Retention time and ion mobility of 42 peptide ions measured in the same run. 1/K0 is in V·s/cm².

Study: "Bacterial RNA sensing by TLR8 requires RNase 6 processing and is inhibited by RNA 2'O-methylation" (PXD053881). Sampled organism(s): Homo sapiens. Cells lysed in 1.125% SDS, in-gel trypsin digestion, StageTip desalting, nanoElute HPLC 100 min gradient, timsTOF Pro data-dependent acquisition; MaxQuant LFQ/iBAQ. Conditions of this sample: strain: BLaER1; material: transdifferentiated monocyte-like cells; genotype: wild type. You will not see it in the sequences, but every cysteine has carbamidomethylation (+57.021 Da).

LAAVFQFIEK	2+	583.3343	76.9	0.910
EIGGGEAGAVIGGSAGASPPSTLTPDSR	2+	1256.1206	61.5	1.265
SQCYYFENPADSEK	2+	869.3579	43.9	1.075
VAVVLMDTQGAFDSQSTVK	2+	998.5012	68.9	1.277
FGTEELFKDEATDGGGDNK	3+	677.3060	49.2	0.854
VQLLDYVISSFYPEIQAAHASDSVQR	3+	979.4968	92.9	1.039
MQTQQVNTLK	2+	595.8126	14.5	0.904
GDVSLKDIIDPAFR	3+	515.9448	74.9	0.809
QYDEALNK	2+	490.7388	11.2	0.826
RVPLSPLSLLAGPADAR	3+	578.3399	77.7	0.899
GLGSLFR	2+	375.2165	48.6	0.730
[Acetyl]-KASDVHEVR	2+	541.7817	3.0	0.843
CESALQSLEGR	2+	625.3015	37.0	0.931
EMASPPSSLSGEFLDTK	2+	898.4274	67.4	1.118
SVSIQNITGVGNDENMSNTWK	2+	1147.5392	70.2	1.235
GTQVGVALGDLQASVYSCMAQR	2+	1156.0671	83.9	1.253
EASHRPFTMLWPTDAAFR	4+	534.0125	72.3	0.833
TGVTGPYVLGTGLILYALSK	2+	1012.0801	94.3	1.204
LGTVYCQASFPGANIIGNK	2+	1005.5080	71.4	1.165
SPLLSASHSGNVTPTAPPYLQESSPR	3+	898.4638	58.3	0.994
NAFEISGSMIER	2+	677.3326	59.4	0.956
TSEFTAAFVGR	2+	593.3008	52.0	0.896
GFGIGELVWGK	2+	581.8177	81.5	0.900
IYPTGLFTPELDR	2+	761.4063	76.0	1.029
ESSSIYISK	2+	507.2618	17.5	0.836
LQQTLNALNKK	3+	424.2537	16.6	0.736
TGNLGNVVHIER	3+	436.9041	31.6	0.747
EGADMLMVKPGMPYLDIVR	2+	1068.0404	82.8	1.240
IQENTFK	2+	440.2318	10.9	0.778
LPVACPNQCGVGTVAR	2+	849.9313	38.8	1.052
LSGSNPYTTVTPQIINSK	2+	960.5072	58.5	1.147
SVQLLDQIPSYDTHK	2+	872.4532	60.1	1.104
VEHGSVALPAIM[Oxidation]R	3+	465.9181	36.0	0.777
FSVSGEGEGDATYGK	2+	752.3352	30.5	0.989
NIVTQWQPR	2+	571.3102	45.5	0.862
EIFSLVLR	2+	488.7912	74.9	0.820
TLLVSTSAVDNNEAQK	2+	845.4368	39.3	1.062
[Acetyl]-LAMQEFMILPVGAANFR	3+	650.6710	93.5	0.941
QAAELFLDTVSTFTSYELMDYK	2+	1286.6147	95.2	1.356
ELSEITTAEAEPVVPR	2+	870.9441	58.6	1.103
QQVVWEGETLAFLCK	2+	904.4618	82.8	1.128
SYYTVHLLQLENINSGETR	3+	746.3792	70.0	0.893